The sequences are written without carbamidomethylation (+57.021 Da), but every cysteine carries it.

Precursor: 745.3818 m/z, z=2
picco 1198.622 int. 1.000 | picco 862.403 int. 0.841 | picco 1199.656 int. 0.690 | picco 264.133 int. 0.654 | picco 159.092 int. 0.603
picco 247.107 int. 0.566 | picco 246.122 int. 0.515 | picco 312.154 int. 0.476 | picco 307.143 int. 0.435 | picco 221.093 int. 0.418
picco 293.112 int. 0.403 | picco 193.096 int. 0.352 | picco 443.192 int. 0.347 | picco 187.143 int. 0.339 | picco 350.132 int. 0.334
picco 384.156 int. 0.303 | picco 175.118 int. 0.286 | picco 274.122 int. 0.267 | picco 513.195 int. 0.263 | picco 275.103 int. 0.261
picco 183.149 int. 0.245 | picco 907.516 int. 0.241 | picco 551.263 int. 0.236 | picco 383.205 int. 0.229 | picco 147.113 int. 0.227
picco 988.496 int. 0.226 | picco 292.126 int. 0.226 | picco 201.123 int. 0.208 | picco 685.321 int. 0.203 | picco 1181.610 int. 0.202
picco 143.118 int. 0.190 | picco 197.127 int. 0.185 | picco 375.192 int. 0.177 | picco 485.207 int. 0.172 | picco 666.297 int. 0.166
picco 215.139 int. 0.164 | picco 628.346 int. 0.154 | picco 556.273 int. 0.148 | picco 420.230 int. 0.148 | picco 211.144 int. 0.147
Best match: QYPLFRPPAQWS, 0.40
Assigned peaks: 159.092 [W immonium], 264.133 [a2], 274.122 [b2-H2O], 275.103 [b2-NH3], 292.126 [b2], 685.321 [y6], 988.496 [y8], 1181.610 [b10-NH3], 1198.622 [b10]

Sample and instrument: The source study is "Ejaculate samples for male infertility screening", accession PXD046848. In terms of species, the sample is from Homo sapiens. Experimental condition: material: whole ejaculate; clinical group: healthy normozoospermic fertile. For digestion, trypsin was used. What were the spectra measured on? Q Exactive HF.